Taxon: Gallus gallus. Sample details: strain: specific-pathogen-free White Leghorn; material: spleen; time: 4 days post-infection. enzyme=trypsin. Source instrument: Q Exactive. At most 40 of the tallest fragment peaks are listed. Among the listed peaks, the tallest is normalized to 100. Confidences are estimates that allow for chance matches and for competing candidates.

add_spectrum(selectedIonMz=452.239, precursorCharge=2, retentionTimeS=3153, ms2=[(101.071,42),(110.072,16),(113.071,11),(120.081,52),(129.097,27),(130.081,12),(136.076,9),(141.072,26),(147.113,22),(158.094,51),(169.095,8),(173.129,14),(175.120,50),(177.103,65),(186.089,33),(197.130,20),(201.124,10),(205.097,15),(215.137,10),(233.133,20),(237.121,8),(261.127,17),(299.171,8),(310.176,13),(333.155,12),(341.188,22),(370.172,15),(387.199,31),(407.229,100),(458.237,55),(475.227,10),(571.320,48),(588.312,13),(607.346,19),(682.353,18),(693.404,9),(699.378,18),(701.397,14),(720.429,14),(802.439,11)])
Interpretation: GFQIAPDR (confidence 0.99)
Chemical formula: C40H62N12O12 | Calculated monoisotopic mass: 902.4610 Da | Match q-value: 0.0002
Assignments:
  101.07 imm Q
  120.08 imm F
  158.09 y1-NH3
  175.12 y1
  177.10 a2
  205.10 b2
  333.16 b3
  341.19 y6-H2O 2+
  370.17 y3-NH3
  387.20 y3
  458.24 y4
  571.32 y5
  682.35 y6-NH3
  699.38 y6